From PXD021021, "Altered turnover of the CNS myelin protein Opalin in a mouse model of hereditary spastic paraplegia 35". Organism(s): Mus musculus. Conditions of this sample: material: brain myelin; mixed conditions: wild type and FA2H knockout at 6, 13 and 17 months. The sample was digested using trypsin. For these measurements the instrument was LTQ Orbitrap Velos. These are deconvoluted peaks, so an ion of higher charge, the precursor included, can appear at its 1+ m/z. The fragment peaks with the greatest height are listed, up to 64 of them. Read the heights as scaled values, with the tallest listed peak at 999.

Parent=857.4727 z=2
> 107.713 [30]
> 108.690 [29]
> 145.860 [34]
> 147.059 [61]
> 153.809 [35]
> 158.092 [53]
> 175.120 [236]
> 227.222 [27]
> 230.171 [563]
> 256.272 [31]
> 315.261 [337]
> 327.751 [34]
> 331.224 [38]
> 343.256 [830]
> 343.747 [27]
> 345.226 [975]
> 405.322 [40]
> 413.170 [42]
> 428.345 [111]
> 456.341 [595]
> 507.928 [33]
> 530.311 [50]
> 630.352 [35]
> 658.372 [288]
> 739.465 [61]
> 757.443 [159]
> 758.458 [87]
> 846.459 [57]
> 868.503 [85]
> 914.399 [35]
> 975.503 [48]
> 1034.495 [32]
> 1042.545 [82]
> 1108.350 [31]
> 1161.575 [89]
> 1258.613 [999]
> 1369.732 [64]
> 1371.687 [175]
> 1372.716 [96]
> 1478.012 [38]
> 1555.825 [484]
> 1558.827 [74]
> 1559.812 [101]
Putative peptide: [TMT6plex]-LLPGEEC[Propionamide]VLDGLR
Probability: 99%
Formula: C72[13C]4H129N18[15N]O23S; Precursor mass error: -1.5 ppm; Bonds covered: 8 of 12; Protein match: Myotubularin-related protein 5 (Sbf1, Q6ZPE2); Residues the ladder does not order: G4-E5, V8-D10, G11-L12
Explained peaks: 158.092 -> y_1-NH3, 175.120 -> y_1, 230.171 -> tag ion, 315.261 -> a_1, 343.256 -> b_1, 345.226 -> y_3, 413.170 -> internal PGEE, 428.345 -> a_2, 456.341 -> b_2, 739.465 -> b_5, 846.459 -> y_7, 868.503 -> b_6, 975.503 -> y_8, 1042.545 -> b_7, 1161.575 -> y_10, 1258.613 -> y_11, 1369.732 -> b_10, 1371.687 -> y_12